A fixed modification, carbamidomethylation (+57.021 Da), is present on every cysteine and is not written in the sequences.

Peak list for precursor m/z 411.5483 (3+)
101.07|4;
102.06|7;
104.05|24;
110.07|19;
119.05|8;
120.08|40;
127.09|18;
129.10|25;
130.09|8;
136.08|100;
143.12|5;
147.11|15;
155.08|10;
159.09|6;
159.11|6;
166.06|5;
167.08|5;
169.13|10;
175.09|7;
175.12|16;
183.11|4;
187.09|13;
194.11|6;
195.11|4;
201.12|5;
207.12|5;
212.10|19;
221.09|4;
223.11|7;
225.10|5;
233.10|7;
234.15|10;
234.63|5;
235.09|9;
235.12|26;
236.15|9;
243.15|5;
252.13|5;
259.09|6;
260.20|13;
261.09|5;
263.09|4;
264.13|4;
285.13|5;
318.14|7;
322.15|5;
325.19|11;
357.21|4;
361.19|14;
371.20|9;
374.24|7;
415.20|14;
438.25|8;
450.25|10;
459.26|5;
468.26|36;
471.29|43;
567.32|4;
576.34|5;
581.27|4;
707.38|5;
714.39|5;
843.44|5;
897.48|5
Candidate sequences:
1) YGPPPSYPNLK (0.99)
Mods: none
Formula: C59H85N13O16
Share of listed intensity explained: 38%
Cleavages seen: 7 of 10
Protein: Splicing factor 3B subunit 2 (SF3B2, Q13435)
Protein's organism: Homo sapiens
Annotated peaks:
136.08 Imm-Y
471.29 y4
129.10 y1-H2O
147.11 y1
415.20 b4
260.20 y2
325.19 int. PNL
236.15 y4++
130.09 y1-NH3
318.14 b3
374.24 y3
252.13 int. GPP
897.48 y8-H2O
581.27 b6-H2O
221.09 b2
357.21 y3-NH3

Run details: The sample material stems from Homo sapiens. Conditions of this sample: material: bladder tissue; method: LC-MS/MS, Q Exactive HF. Proteolytic enzyme: trypsin. Ions fragmented via HCD.